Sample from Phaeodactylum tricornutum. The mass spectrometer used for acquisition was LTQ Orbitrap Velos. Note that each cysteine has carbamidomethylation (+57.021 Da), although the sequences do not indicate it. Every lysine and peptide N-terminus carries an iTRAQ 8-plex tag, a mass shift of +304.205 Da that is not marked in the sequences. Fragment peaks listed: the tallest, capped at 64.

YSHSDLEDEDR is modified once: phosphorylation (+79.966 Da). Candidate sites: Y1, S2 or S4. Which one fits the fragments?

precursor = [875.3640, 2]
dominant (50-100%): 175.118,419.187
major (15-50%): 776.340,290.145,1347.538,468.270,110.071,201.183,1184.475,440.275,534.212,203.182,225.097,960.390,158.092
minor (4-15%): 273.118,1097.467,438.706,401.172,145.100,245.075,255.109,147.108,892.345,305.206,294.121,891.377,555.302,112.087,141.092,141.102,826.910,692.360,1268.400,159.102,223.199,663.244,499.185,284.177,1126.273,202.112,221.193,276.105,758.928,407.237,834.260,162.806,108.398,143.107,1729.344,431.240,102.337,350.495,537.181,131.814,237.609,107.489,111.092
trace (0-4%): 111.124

YSHS[Phospho]DLEDEDR, with S4 as the site. Localization to S4 is in line with b2 at 555.302 and b3 at 692.360; localization to S2 is not. Modification at S4 explains b1 at 468.270, b2 at 555.302 and b3 at 692.360; modification at Y1 does not.

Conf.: 99%
Peaks accounted for:
mz,ion
175.118,y1
290.145,y2
419.187,y3
534.212,y4
663.244,y5
776.340,y6
891.377,y7
468.270,b1
555.302,b2
692.360,b3
158.092,y1-NH3
273.118,y2-NH3
401.172,y3-H2O
960.390,y8-H3PO4
1097.467,y9-H3PO4
1184.475,y10-H3PO4
438.706,b5-H3PO4^2
440.275,a1
225.097,internal SH
245.075,internal ED
110.071,H immonium
112.087,R-NH3 immonium
305.206,tag ion